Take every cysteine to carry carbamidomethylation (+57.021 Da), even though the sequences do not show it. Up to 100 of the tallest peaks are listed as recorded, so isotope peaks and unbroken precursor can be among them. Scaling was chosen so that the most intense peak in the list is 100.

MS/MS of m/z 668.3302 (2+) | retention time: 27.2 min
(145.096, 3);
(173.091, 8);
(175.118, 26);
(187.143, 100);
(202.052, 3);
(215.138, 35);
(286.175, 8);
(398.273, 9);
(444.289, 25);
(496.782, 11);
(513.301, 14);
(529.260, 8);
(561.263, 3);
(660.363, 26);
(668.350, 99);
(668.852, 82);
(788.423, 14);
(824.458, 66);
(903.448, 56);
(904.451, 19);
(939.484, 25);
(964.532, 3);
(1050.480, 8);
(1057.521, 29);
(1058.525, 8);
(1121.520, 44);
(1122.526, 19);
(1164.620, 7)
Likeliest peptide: TIAM[Oxidation]DQTDGLVR
Chance of being right: 99%
Mods: oxidation on M4 | Calculated monoisotopic mass: 1334.6500 Da | Explained intensity: 56% | Bonds covered: 7 of 11 | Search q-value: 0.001 | Measured neutral mass: 1334.646 Da | Residues whose order the peaks leave open: T1-I2, T7-D8, G9-V11
Explained peaks: 187.14 [a2], 903.45 [y8], 1121.52 [y10], 215.14 [b2], 1057.52 [y10-CH4SO], 660.36 [y6], 175.12 [y1], 444.29 [y4], 904.45 [y8+i], 1122.53 [y10+i], 788.42 [y7], 1058.53 [y10-CH4SO+i], 286.18 [b3], 1050.48 [y9], 529.26 [y10-CH4SO²⁺], 561.26 [y10²⁺]

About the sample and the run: Proteolytic enzyme: trypsin. Acquisition was done on Q Exactive.